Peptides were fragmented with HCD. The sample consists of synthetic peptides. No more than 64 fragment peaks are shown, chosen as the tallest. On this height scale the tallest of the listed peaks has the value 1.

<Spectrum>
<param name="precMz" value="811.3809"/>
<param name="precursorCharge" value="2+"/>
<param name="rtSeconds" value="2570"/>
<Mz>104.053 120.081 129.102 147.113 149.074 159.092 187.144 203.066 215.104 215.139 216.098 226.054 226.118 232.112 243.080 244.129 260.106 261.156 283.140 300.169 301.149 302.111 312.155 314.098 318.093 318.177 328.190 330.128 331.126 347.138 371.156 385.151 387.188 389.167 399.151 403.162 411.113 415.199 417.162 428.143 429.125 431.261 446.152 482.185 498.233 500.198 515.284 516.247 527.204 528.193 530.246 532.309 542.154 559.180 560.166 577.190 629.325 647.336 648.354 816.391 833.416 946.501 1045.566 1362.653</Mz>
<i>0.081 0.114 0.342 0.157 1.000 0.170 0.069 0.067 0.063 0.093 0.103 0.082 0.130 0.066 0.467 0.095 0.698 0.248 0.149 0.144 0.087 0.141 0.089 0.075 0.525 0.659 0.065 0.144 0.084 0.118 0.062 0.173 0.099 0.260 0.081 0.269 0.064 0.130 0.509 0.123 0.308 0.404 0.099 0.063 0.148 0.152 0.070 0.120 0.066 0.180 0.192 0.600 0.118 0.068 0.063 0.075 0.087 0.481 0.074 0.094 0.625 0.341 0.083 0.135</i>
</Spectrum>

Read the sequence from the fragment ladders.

Precursor m/z 811.3809, charge 2+, neutral mass 1620.747 Da.

Reading from the C-terminal end, the y series starts at water plus a proton (19.018):
y1 147.113: +128.095 = K
y2 261.156: +114.043 = N
y3 318.177: +57.021 = G
y4 431.261: +113.084 = L/I
y5 532.309: +101.048 = T
y6 647.336: +115.027 = D
y7 833.416: +186.080 = W
y8 946.501: +113.085 = L/I
y9 1045.566: +99.065 = V
y 1362.653: +317.087 = a stretch that the mass alone does not identify
From the final y ion to the whole peptide (MH+): 259.10 = a gap that may be C(+57.02) + V, or M + Q (this step gives no order)

b series read N-terminus first; origin at a proton (1.007):
b2 260.106: +259.099 = a gap that may be C(+57.02) + V, or M + Q (this step gives no order)
b3 347.138: +87.032 = S
b5 577.190: +230.052 = a mass that would fit D + D

Combined: <259.099>S<230.052>VLWDTLGNK. These steps give only the mass of each gap. I and L are not distinguished.

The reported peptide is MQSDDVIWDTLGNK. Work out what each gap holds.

MQ weighs 259.099, for the gap of 259.099.
DD weighs 230.054, for the gap of 230.052.
The whole peptide comes to 1620.745 Da, against 1620.747 measured.

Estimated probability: 99%
Assigned peaks:
104.05 M immonium
129.10 y1-H2O+
147.11 y1+
159.09 W immonium
187.14 int TL-CO
203.07 int SD
215.10 int DV
215.14 int TL
216.10 int QS
232.11 a2+
243.08 b2-NH3+
244.13 y2-NH3+
260.11 b2+
261.16 y2+
300.17 y3-H2O+
301.15 y3-NH3+
302.11 int WD
318.09 int SDD
318.18 y3+
330.13 int DDV
331.13 int QSD
347.14 b3+
385.15 int WDT-H2O
387.19 int DTLG
403.16 int WDT
415.20 int IWD
417.16 int SDDV
431.26 y4+
446.15 int QSDD
515.28 y5-NH3+
516.25 int IWDT
532.31 y5+
559.18 b5-H2O+
560.17 b5-NH3+
577.19 b5+
629.33 y6-H2O+
647.34 y6+
816.39 y7-NH3+
833.42 y7+
946.50 y8+
1045.57 y9+
1362.65 y12+